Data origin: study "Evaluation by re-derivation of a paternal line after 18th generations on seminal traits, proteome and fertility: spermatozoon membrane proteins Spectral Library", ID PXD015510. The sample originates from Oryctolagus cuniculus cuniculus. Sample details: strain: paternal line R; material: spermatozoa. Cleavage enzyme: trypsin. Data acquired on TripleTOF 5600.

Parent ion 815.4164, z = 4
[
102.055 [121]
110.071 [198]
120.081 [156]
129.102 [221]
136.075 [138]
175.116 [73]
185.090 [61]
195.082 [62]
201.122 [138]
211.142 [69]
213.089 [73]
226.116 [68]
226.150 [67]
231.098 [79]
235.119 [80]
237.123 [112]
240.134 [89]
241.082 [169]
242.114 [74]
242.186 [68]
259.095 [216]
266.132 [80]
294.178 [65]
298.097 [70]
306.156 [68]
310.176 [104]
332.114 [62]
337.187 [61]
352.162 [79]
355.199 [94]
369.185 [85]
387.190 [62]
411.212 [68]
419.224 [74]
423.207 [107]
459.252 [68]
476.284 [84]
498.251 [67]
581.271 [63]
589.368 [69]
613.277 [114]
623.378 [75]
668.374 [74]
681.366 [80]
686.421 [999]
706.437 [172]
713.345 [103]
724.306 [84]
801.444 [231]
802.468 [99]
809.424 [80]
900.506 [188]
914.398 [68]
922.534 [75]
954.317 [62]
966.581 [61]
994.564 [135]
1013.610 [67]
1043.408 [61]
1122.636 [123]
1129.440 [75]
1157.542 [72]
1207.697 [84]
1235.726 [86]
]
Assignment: VTLPDRAVAAQLKVQVDC(cam)HTDDISGASTYK
Est. probability: 0.90
Runners-up: none
Molecular formula: C139H228N40O48S
Monoisotopic mass: 3257.6350 Da
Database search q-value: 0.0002
Observed mass: 3257.636 Da
Residues whose order the peaks leave open: V1-T2, L3-A10, K13-H19, T20-I23, S24-A26, S27-T28, Y29-K30
Peak annotations: y2+ (310.18); y4+ (498.25); y7+ (713.35); y11+ (1157.54); b2+ (201.12); b10+ (994.56); b11+ (1122.64); b12+ (1235.73); y1-H2O+ (129.10); immonium H (110.07); immonium Y (136.08)